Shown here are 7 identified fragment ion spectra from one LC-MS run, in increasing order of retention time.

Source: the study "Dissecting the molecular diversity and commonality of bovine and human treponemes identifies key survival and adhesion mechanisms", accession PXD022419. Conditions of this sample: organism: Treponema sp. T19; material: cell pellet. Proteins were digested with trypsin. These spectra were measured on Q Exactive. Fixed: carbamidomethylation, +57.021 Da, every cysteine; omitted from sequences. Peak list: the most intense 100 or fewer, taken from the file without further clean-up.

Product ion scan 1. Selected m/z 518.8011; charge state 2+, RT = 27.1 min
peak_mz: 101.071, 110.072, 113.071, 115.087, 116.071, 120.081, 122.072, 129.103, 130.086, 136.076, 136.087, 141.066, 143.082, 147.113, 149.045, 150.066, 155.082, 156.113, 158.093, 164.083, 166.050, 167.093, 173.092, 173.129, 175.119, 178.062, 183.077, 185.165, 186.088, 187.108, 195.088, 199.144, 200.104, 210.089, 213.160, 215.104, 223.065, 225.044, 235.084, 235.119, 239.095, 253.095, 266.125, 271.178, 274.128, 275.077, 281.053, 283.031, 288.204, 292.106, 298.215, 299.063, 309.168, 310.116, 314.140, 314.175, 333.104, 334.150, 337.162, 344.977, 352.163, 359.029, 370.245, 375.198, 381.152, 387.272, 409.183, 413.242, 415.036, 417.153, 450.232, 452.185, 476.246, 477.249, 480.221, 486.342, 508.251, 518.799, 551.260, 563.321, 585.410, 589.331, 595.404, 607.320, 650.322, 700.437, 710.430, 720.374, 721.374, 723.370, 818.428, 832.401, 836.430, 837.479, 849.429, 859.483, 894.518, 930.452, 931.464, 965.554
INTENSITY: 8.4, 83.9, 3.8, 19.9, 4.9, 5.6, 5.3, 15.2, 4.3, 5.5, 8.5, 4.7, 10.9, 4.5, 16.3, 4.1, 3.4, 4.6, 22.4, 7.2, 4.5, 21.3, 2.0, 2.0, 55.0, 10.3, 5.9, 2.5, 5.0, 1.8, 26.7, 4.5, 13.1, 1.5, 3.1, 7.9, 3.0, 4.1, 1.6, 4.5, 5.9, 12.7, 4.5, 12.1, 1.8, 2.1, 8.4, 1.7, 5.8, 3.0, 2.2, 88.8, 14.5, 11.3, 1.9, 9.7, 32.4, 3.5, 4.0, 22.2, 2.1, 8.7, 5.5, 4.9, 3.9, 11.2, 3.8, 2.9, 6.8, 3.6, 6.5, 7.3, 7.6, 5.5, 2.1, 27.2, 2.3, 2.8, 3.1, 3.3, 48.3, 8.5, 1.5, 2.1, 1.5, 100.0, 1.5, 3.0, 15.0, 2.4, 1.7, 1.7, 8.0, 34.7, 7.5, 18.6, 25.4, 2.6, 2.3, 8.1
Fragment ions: 175.119 [y1 +R] | 288.204 [y2 +L] | 387.272 [y3 +V] | 486.342 [y4 +V] | 585.410 [y5 +V] | 700.437 [y6 +D] | 894.518 [y8 +GH] | 965.554 [y9 +A] | 143.082 [b2 +AA] | 200.104 [b3 +G] | 337.162 [b4 +H] | 452.185 [b5 +D] | 551.260 [b6 +V] | 650.322 [b7 +V] | 375.198 [b8^2 +V] | 158.093 [y1-17] | 271.178 [y2-17] | 370.245 [y3-17] | 115.087 [a2] | 309.168 [a4] | 518.799 [prec^2] | 167.093 [internal GH-28] | 185.165 [internal VL-28] | 187.108 [internal DV-28] | 195.088 [internal GH] | 199.144 [internal VV] | 213.160 [internal VL] | 215.104 [internal DV] | 253.095 [internal HD] | 266.125 [internal AGH] | 298.215 [internal VVV] | 310.116 [internal GHD] | 352.163 [internal HDV] | 381.152 [internal AGHD] | 409.183 [internal GHDV] | 413.242 [internal DVVV] | 110.072 [imm(H)]
Sequences that fit: {"AAGHDVVVLR": "confident"}

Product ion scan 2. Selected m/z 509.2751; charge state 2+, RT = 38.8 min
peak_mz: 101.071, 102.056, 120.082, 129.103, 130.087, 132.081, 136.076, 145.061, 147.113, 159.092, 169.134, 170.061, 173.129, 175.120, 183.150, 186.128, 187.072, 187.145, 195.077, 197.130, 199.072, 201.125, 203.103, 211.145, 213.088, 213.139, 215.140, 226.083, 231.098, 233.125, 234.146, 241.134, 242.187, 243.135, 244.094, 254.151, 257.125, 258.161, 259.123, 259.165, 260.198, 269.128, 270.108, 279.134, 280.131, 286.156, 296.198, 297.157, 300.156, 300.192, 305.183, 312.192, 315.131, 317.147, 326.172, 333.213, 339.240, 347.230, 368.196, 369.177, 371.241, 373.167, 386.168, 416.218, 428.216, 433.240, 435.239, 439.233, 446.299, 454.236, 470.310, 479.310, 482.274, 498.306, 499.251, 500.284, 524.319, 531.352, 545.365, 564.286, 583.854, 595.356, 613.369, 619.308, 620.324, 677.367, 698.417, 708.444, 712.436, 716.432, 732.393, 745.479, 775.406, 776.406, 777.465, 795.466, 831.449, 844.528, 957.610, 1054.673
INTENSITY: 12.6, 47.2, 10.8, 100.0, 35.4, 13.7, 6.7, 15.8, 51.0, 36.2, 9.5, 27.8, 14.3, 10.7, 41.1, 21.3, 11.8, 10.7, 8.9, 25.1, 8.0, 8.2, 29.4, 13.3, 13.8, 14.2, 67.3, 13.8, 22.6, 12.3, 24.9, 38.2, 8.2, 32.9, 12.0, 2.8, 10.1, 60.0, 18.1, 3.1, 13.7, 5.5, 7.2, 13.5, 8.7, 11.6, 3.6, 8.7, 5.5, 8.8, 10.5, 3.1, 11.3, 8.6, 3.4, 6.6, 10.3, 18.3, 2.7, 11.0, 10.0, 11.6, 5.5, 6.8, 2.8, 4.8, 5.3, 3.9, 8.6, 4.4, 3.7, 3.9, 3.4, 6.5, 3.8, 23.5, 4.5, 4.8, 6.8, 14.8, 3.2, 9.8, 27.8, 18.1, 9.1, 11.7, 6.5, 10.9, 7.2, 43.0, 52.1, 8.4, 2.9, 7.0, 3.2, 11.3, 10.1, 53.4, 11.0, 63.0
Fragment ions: 147.113 [y1 +K] | 234.146 [y2 +S] | 305.183 [y3 +A] | 433.240 [y4 +Q] | 619.308 [y6 +GE] | 732.393 [y7 +L] | 286.156 [b2 +WV] | 129.103 [y1-18] | 130.087 [y1-17] | 416.218 [y4-17] | 258.161 [a2] | 371.241 [a3] | 300.156 [internal LGE] | 315.131 [internal GEQ] | 386.168 [internal GEQA] | 428.216 [internal LGEQ] | 101.071 [imm(Q)] | 102.056 [imm(E)] | 159.092 [imm(W)] | 259.165 [a2 M+1]
Sequences that fit: {"WVLGEQASK": "confident"}

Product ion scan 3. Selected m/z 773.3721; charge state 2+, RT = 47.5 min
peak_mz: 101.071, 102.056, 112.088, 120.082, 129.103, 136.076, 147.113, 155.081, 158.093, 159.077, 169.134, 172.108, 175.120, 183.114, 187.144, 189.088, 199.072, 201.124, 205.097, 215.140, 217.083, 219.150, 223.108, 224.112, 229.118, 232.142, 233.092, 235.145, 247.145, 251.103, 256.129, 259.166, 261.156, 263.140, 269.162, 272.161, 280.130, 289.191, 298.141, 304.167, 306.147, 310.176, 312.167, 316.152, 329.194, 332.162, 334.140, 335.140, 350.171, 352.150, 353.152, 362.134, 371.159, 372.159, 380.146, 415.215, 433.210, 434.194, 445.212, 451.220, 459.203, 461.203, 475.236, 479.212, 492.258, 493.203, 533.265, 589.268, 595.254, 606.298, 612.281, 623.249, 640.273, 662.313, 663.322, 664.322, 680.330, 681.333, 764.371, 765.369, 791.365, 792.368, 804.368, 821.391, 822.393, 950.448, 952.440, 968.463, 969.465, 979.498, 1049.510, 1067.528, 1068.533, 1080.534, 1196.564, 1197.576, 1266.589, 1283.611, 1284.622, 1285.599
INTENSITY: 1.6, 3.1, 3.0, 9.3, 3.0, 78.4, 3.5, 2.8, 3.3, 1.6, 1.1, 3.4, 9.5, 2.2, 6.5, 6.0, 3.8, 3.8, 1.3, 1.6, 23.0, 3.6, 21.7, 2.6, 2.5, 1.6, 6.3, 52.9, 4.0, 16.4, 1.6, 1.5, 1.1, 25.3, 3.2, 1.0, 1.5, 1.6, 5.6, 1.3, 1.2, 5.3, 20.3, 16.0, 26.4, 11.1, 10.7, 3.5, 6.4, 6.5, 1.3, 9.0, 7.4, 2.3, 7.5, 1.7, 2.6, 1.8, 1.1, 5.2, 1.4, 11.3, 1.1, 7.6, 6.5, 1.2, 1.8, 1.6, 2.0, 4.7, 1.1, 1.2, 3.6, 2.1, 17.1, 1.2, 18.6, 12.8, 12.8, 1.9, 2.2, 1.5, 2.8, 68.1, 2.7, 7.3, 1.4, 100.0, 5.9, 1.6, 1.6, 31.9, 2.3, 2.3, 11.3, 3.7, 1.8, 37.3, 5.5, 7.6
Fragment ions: 175.120 [y1 +R] | 232.142 [y2 +G] | 329.194 [y3 +P] | 492.258 [y4 +Y] | 606.298 [y5 +N] | 663.322 [y6 +G] | 764.371 [y7 +T] | 821.391 [y8 +G] | 968.463 [y9 +F] | 1067.528 [y10 +V] | 1196.564 [y11 +E] | 1283.611 [y12 +S] | 263.140 [b2 +VY] | 350.171 [b3 +S] | 479.212 [b4 +E] | 158.093 [y1-17] | 312.167 [y3-17] | 475.236 [y4-17] | 589.268 [y5-17] | 804.368 [y8-17] | 950.448 [y9-18] | 1049.510 [y10-18] | 1266.589 [y12-17] | 332.162 [b3-18] | 461.203 [b4-18] | 235.145 [a2] | 451.220 [a4] | 155.081 [internal PG] | 159.077 [internal GT] | 189.088 [internal SE-28] | 199.072 [internal SE-18] | 201.124 [internal EV-28] | 205.097 [internal FG] | 217.083 [internal SE] | 219.150 [internal VF-28] | 223.108 [internal YS-28] | 229.118 [internal EV] | 233.092 [internal YS-18] | 247.145 [internal VF] | 251.103 [internal YS] | 298.141 [internal SEV-18] | 304.167 [internal VFG] | 306.147 [internal FGT] | 316.152 [internal SEV] | 362.134 [internal YSE-18] | 380.146 [internal YSE] | 433.210 [internal EVFG] | 102.056 [imm(E)] | 112.088 [imm(R-17)] | 120.082 [imm(F)] | 136.076 [imm(Y)] | 224.112 [internal YS-28 M+1] | 664.322 [y6 M+1] | 765.369 [y7 M+1] | 822.393 [y8 M+1] | 969.465 [y9 M+1] | 1068.533 [y10 M+1] | 1197.576 [y11 M+1] | 1284.622 [y12 M+1]
Sequences that fit: {"VYSEVFGTGNYPGR": "confident"}

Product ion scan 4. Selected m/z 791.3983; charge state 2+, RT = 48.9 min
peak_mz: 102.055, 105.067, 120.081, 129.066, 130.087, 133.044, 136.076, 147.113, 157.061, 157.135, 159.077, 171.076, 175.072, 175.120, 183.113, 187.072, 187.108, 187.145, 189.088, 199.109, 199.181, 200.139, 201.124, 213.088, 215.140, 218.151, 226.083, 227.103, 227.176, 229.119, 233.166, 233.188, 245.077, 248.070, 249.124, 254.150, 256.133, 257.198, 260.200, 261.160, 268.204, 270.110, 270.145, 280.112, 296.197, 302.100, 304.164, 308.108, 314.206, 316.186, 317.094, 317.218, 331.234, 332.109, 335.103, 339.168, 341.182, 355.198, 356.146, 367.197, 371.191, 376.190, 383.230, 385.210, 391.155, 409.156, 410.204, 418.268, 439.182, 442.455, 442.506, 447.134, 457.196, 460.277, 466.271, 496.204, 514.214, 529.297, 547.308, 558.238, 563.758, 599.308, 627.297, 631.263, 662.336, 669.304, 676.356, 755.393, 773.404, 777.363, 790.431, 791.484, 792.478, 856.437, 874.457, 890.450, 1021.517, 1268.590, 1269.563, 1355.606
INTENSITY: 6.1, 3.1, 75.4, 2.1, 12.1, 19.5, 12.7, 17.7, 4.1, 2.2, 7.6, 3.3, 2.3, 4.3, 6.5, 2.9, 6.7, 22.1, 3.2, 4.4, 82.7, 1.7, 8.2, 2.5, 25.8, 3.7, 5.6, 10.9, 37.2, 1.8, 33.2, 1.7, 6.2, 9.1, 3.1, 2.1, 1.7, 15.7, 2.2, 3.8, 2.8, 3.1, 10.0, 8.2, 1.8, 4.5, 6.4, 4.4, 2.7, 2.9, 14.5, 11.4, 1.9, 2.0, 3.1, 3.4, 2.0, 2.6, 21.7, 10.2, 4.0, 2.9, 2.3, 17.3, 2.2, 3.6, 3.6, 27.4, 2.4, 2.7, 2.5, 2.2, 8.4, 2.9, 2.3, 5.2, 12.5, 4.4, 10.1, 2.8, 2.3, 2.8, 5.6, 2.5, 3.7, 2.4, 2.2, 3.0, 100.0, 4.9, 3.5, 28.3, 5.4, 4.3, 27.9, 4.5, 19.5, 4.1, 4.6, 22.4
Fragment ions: 147.113 [y1 +K] | 260.200 [y2 +I] | 317.218 [y3 +G] | 418.268 [y4 +T] | 547.308 [y5 +E] | 676.356 [y6 +E] | 773.404 [y7 +P] | 874.457 [y8 +T] | 1021.517 [y9 +F] | 1268.590 [y11 +SC] | 1355.606 [y12 +S] | 227.176 [b2 +IL] | 314.206 [b3 +S] | 130.087 [y1-17] | 529.297 [y5-18] | 755.393 [y7-18] | 856.437 [y8-18] | 669.304 [y12-18^2] | 296.197 [b3-18] | 383.230 [b4-18] | 199.181 [a2] | 157.061 [internal SS-18] | 159.077 [internal TG] | 175.072 [internal SS] | 183.113 [internal LS-18] | 199.109 [internal TP] | 201.124 [internal LS] | 227.103 [internal PE] | 248.070 [internal SC] | 249.124 [internal FT] | 280.112 [internal CF-28] | 308.108 [internal CF] | 317.094 [internal SSC-18] | 335.103 [internal SSC] | 356.146 [internal PEE] | 409.156 [internal CFT] | 457.196 [internal TPEE] | 514.214 [internal PEETG] | 627.297 [internal PEETGI] | 102.055 [imm(E)] | 120.081 [imm(F)] | 133.044 [imm(C(cam))]
Sequences that fit: {"ILSSCFTPEETGIK": "confident"}

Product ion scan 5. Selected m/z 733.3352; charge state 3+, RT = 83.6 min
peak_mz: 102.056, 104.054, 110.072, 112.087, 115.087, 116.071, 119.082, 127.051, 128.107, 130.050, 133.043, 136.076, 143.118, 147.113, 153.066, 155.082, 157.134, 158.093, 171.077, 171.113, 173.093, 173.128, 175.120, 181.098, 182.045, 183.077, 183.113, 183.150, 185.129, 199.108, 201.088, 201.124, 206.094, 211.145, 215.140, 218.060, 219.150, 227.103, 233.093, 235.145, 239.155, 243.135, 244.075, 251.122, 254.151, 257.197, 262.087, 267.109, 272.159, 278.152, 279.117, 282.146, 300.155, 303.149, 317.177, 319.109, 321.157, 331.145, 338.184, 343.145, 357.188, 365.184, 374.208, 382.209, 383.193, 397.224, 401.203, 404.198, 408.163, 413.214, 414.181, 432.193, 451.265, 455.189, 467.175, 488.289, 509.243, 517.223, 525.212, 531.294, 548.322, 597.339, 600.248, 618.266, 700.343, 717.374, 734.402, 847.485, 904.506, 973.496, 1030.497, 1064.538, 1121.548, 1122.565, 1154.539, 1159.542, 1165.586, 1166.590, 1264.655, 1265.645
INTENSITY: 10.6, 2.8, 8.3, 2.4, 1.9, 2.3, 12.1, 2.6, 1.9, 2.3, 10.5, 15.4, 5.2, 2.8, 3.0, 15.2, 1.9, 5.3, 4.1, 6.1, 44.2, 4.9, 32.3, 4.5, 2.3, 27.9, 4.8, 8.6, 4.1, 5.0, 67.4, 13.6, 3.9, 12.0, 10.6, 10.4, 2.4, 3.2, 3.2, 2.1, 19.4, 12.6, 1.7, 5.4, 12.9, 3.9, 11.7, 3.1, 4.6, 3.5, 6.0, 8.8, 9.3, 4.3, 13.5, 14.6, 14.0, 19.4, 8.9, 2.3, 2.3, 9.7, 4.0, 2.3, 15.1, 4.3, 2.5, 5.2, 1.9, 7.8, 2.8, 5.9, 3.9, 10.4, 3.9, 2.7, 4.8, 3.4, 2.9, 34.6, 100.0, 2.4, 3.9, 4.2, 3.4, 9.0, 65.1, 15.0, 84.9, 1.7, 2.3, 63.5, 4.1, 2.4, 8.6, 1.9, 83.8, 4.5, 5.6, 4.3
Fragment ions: 147.113 [y1 +K] | 413.214 [y3 +HE] | 597.339 [y5 +AI] | 1154.539 [y10] | 243.135 [b2 +LE] | 215.140 [a2] | 102.056 [imm(E)] | 104.054 [imm(M)] | 110.072 [imm(H)] | 133.043 [imm(C(cam))] | 136.076 [imm(Y)]
Sequences that fit: {"LEMFVYCTPEESDAIHEK": "fairly confident"}
Probable second peptide in the scan: EAVTCGLWPLYR/2 at m/z 732.87, with 175.120 [y1] | 201.088 [b2] | 300.155 [b3] | 338.184 [y2] | 401.203 [b4] | 451.265 [y3] | 548.322 [y4] | 734.402 [y5] | 847.485 [y6] | 904.506 [y7] | 1064.538 [y8] | 1165.586 [y9] | 1264.655 [y10]

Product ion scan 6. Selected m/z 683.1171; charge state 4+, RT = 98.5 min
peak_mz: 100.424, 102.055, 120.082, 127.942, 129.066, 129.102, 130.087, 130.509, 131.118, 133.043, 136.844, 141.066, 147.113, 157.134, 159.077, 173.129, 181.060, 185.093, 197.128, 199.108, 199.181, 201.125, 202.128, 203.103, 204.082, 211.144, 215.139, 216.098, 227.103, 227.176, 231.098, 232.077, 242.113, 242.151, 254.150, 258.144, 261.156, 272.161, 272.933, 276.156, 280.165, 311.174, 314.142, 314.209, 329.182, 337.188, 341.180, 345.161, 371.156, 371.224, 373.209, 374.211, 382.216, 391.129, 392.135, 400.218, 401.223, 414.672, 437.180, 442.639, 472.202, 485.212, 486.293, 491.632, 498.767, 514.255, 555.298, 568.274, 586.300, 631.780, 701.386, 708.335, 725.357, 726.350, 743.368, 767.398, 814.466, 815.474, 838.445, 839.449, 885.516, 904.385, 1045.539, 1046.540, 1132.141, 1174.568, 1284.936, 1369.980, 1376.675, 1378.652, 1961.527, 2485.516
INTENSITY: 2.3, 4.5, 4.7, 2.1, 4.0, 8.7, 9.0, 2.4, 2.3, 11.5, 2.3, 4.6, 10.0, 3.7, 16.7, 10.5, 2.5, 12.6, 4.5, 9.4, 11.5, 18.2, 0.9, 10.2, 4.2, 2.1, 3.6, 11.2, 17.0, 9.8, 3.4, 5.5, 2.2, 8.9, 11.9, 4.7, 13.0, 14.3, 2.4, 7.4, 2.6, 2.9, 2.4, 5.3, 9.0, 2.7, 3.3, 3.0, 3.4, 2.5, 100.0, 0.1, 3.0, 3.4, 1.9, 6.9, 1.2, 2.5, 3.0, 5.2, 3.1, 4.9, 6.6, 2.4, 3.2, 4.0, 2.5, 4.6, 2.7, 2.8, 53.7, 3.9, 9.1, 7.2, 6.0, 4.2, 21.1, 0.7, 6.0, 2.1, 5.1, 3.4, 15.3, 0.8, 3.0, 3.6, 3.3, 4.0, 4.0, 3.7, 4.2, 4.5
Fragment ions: 147.113 [y1 +K] | 276.156 [y2 +E] | 373.209 [y3 +P] | 486.293 [y4 +L] | 701.386 [y6 +TN] | 814.466 [y7 +I] | 885.516 [y8 +A] | 1045.539 [y9 +C] | 1174.568 [y10 +E] | 1376.675 [y12 +TT] | 159.077 [b2 +SA] | 272.161 [b3 +L] | 400.218 [b4 +Q] | 514.255 [b5 +N] | 743.368 [b8 +AAS] | 129.102 [y1-18] | 130.087 [y1-17] | 258.144 [y2-18] | 141.066 [b2-18] | 254.150 [b3-18] | 382.216 [b4-18] | 568.274 [b6-17] | 725.357 [b8-18] | 726.350 [b8-17] | 838.445 [b9-18] | 173.129 [internal SI-28] | 185.093 [internal TT-18] | 197.128 [internal LT-18] | 199.108 [internal PE-28] | 199.181 [internal LL-28] | 201.125 [internal SI] | 203.103 [internal TT] | 204.082 [internal CA-28] | 211.144 [internal LP] | 215.139 [internal LT] | 216.098 [internal TN] | 227.103 [internal PE] | 227.176 [internal LL] | 231.098 [internal TE] | 232.077 [internal CA] | 242.151 [internal LQ] | 311.174 [internal ITN-18] | 314.209 [internal SLL] | 329.182 [internal ITN] | 345.161 [internal CAI] | 391.129 [internal TEC] | 102.055 [imm(E)] | 133.043 [imm(C(cam))] | 202.128 [internal SI M+1] | 374.211 [y3 M+1] | 392.135 [internal TEC M+1] | 401.223 [b4 M+1] | 815.474 [y7 M+1] | 839.449 [b9-18 M+1] | 1046.540 [y9 M+1]
Sequences that fit: {"SALQNAASIASLLLTTECAITNLPEK": "confident"}

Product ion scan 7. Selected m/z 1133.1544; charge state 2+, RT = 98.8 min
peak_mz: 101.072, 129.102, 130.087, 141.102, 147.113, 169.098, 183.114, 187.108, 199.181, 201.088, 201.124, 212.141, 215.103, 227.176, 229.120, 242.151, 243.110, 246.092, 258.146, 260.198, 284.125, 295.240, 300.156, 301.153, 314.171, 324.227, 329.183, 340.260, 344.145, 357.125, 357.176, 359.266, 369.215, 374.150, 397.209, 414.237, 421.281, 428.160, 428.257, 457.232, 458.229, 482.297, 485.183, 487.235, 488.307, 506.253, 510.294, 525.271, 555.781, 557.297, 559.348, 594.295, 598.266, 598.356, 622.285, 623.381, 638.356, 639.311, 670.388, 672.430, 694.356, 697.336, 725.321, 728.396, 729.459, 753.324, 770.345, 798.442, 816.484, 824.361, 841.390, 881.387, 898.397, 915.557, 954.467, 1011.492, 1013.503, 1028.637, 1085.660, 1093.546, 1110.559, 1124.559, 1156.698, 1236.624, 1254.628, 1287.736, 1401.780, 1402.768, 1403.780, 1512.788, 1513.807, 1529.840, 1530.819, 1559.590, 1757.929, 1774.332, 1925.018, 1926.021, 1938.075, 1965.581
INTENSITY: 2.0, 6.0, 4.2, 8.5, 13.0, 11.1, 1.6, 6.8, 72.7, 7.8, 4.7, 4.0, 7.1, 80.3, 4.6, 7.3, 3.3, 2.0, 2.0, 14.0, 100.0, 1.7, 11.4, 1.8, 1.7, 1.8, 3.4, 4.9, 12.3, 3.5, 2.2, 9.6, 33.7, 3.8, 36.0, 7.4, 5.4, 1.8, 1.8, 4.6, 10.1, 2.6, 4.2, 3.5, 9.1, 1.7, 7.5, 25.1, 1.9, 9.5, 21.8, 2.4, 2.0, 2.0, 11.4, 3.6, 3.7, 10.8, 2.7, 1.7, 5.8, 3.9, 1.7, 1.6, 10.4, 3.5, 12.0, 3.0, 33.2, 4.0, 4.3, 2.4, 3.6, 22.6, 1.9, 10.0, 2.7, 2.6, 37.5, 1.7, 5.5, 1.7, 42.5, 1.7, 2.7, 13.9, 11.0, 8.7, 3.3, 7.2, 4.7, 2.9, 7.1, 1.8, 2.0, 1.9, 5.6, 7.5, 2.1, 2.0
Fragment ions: 147.113 [y1 +K] | 260.198 [y2 +L] | 359.266 [y3 +V] | 488.307 [y4 +E] | 559.348 [y5 +A] | 672.430 [y6 +I] | 729.459 [y7 +G] | 816.484 [y8 +S] | 915.557 [y9 +V] | 1028.637 [y10 +L] | 1085.660 [y11 +G] | 1156.698 [y12 +A] | 1287.736 [y13 +M] | 1401.780 [y14 +N] | 1529.840 [y15 +Q] | 227.176 [b2 +II] | 340.260 [b3 +I] | 623.381 [b6 +PAD] | 129.102 [y1-18] | 130.087 [y1-17] | 199.181 [a2] | 141.102 [internal PA-28] | 169.098 [internal PA] | 187.108 [internal VS] | 201.088 [internal AE] | 201.124 [internal DI-28] | 229.120 [internal DI] | 242.151 [internal IQ] | 243.110 [internal QN] | 246.092 [internal NM] | 258.146 [internal SGI] | 284.125 [internal PAD] | 300.156 [internal ADI] | 314.171 [internal IAE] | 324.227 [internal IIP] | 329.183 [internal SGIA] | 357.176 [internal DIQ] | 374.150 [internal QNM] | 397.209 [internal IPAD] | 487.235 [internal IQNM] | 525.271 [internal PADIQ] | 639.311 [internal PADIQN] | 101.072 [imm(Q)]
Sequences that fit: {"IIIPADIQNMAGLVSGIAEVLK": "confident"}